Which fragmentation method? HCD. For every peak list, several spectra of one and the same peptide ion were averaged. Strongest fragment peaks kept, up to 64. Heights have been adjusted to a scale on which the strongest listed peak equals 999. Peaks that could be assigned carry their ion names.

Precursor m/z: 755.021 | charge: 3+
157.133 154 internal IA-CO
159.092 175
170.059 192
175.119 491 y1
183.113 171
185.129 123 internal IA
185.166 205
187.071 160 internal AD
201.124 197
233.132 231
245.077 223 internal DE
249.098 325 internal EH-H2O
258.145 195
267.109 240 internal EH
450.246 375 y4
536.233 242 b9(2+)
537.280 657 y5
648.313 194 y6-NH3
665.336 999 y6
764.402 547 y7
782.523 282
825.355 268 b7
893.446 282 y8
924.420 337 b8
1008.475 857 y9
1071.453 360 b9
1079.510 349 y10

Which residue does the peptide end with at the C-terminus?
Arginine [R].

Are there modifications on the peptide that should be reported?
Yep: carbamidomethylation on C2 and oxidation on M9.

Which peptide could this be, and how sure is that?
LC[Carbamidomethyl]DEHGIVM[Oxidation]IADEVQSGFAR
Reliability: 0.99